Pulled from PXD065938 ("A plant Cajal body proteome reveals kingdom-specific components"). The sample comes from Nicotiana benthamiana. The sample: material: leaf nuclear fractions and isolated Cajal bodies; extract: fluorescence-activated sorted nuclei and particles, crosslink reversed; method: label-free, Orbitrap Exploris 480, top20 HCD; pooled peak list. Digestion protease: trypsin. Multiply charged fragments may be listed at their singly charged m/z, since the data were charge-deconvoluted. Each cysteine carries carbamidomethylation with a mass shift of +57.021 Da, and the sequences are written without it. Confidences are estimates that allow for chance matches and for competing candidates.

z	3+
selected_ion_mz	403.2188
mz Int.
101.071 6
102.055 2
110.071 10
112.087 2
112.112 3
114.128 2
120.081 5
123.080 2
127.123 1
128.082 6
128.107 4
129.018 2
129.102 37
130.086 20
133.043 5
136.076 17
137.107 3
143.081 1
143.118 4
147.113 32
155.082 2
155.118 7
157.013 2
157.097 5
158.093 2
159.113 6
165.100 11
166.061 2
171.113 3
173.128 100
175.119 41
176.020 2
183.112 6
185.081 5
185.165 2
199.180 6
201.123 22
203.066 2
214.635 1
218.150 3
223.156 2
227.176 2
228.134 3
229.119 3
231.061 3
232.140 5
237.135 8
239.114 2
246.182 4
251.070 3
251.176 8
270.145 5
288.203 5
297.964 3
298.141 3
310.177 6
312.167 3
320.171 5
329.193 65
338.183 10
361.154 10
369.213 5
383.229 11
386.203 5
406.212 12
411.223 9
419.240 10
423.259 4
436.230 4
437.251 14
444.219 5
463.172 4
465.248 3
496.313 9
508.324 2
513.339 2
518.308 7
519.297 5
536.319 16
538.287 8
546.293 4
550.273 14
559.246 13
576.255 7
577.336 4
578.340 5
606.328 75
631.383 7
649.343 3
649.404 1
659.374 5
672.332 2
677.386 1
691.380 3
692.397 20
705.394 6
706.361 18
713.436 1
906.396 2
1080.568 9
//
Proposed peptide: VHTVVLN[+0.9840]DPGR (confidence 99%)
Modified residues: deamidation on N7 | Calculated monoisotopic mass: 1206.6357 Da | Backbone bonds with an ion: 9 of 10 | Order taken from the database: V1-H2
Interpreted peaks: 110.071 (immonium H) | 112.087 (immonium R-NH3) | 158.093 (y1-NH3+) | 165.100 (y3++) | 175.119 (y1+) | 232.140 (y2+) | 237.135 (b2+) | 312.167 (y3-NH3+) | 320.171 (b3-H2O+) | 329.193 (y3+) | 338.183 (b3+) | 386.203 (y7++) | 419.240 (b4-H2O+) | 437.251 (b4+) | 444.219 (y4+) | 508.324 (a5+) | 518.308 (b5-H2O+) | 536.319 (b5+) | 559.246 (y5+) | 649.404 (b6+) | 672.332 (y6+)